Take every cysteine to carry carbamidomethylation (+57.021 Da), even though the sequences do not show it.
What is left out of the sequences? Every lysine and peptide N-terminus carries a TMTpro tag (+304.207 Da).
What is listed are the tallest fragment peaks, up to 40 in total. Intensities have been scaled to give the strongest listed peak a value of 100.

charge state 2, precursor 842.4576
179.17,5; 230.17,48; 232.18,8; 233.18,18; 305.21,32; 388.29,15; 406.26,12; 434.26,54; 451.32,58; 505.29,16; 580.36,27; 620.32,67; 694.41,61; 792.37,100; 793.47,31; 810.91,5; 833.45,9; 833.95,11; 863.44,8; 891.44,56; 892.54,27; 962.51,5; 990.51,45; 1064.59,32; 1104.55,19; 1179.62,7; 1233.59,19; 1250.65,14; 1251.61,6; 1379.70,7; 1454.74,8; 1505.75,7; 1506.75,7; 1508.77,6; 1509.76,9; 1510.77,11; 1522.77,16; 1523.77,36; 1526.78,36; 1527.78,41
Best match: EADGDVVNEK
Reliability: 0.99
Formula: C59[13C]14H120N14[15N]4O26; Calculated monoisotopic mass: 1682.8972 Da; Precursor error: +2.0 ppm; Bonds covered: 8 of 9; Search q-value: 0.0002; Protein: Arginine/serine-rich protein PNISR (PNISR, Q8TF01); Organism: Homo sapiens; Stretches of unproven order: G4-D5
Marked peaks: {"y1": 451.32, "y2": 580.36, "y3": 694.41, "y4": 793.47, "y5": 892.54, "y7": 1064.59, "y8": 1179.62, "y9": 1250.65, "b1": 434.26, "b2": 505.29, "b3": 620.32, "b5": 792.37, "b6": 891.44, "b7": 990.51, "b8": 1104.55, "b9": 1233.59, "a1": 406.26, "a6": 863.44, "a7": 962.51, "prec-18^2": 833.45, "prec-17^2": 833.95, "whole tag": 305.21}

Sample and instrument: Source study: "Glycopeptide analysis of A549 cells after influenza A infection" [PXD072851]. Host proteins cross-linked to influenza A haemagglutinin were knocked down by siRNA in A549 cells, and the effect on the host proteome and on haemagglutinin glycosylation after infection was measured. Full proteome and glycopeptide-enriched samples were TMT-labelled, pooled and pre-fractionated before LC-MS/MS; these runs are full-proteome fractions of one TMT set. Sample conditions: organism: Homo sapiens; influenza A virus; strain: A549; material: cells; fraction: F14. Digested with trypsin. The fragments were produced by HCD.